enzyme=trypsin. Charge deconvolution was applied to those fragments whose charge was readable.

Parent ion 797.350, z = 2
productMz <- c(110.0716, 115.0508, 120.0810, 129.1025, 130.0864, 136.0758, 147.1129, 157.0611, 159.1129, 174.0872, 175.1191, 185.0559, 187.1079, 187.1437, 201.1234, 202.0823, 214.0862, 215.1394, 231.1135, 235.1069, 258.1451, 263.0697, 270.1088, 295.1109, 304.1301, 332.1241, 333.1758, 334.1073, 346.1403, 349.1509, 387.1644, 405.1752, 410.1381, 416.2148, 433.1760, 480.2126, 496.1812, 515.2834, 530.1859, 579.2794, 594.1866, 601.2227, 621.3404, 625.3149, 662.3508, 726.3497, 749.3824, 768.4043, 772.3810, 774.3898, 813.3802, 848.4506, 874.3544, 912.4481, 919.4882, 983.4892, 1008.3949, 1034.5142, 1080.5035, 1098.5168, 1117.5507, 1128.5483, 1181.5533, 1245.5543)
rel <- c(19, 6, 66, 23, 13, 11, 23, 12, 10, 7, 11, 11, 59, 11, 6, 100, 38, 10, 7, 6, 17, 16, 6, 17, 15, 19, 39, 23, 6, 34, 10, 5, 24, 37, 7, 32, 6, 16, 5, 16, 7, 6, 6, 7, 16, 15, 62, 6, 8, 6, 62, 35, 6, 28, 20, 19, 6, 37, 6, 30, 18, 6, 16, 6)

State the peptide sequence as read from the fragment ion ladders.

Charge 2+ and m/z 797.350 put the neutral mass of the precursor at 1592.685 Da.

Here is the y series, read from the C-terminus and starting from water plus a proton (19.018):
y1 147.1129: +128.0951 = K
y(n) 333.1758: +186.0629 = possibly W, or A + D, or E + G
y(n) 480.2126: +147.0368 = M(+15.99)
y(n) 579.2794: +99.0668 = V
y(n) 726.3497: +147.0703 = F
y(n) 813.3802: +87.0305 = S
y(n) 912.4481: +99.0679 = V
y(n) 983.4892: +71.0411 = A
y(n) 1098.5168: +115.0276 = D
y(n) 1245.5543: +147.0375 = M(+15.99)
End of the y ladder to MH+: 348.14 = a stretch that the mass alone does not identify

Beginning at a proton (1.007), read the b ions from the N-terminus:
b2 202.0823: +201.0750 = possibly N + S
b3 349.1509: +147.0686 = F
b4 496.1812: +147.0303 = M(+15.99)

That gives (201.0750 Da)FM[+15.9949]DAVSFVM[+15.9949](186.0629 Da)K; these steps do not settle the rest.

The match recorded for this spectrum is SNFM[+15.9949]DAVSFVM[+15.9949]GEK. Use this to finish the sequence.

The gap of 201.0750 is SN, calculated 201.075.
The gap of 186.0629 is GE, calculated 186.064.
Peptide mass: 1592.685 Da (calculated).

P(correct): 99%
Ions assigned:
120.0810	F immonium
129.1025	y1-H2O
130.0864	y1-NH3
147.1129	y1
159.1129	internal VS-CO
174.0872	a2
185.0559	b2-NH3
187.1079	internal VS
202.0823	b2
235.1069	internal SF
258.1451	y2-H2O
263.0697	internal M[+15.9949]D
295.1109	internal FM[+15.9949]
304.1301	internal VM[+15.9949]G
332.1241	b3-NH3
333.1758	y3
334.1073	internal M[+15.9949]DA
349.1509	b3
410.1381	internal FM[+15.9949]D
416.2148	y4-CH4SO
433.1760	internal M[+15.9949]DAV
480.2126	y4
496.1812	b4
515.2834	y5-CH4SO
579.2794	y5
594.1866	b5-NH3
662.3508	y6-CH4SO
726.3497	y6
749.3824	y7-CH4SO
813.3802	y7
848.4506	y8-CH4SO
912.4481	y8
919.4882	y9-CH4SO
983.4892	y9
1034.5142	y10-CH4SO
1080.5035	y10-H2O
1098.5168	y10
1181.5533	y11-CH4SO
1245.5543	y11